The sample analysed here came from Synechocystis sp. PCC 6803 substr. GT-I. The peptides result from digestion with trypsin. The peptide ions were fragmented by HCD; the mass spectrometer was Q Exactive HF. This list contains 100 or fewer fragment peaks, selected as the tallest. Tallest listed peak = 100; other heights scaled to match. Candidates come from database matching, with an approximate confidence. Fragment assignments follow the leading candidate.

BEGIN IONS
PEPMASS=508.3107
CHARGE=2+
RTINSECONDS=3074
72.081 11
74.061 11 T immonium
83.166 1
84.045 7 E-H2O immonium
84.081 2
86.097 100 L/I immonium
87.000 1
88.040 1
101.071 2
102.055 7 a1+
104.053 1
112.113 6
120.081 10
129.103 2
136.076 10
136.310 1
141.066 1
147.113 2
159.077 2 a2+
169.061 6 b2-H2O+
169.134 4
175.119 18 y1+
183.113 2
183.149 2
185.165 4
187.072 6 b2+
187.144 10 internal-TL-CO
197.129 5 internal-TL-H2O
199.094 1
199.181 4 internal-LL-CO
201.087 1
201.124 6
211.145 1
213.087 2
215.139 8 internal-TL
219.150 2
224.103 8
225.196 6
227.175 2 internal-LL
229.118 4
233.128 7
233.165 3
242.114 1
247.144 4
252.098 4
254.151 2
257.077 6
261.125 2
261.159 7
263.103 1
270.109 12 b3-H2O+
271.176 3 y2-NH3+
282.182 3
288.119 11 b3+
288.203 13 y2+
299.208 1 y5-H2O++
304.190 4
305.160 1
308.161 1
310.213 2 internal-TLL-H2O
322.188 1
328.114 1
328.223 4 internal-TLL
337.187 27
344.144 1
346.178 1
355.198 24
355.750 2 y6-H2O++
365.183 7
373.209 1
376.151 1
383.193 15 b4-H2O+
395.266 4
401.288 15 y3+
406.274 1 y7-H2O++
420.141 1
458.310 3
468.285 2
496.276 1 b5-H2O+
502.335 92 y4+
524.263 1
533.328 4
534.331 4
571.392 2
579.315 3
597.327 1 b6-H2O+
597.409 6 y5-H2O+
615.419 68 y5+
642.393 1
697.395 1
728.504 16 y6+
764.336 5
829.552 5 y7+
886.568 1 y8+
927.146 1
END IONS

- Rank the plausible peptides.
  EGTLLTILR, 99%

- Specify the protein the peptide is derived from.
  Uncharacterized WD repeat-containing protein sll0163 (sll0163, Q55563), residues 1290 to 1298.

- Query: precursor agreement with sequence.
  Using the theoretical m/z of 508.3109, one obtains an error of -0.5 ppm.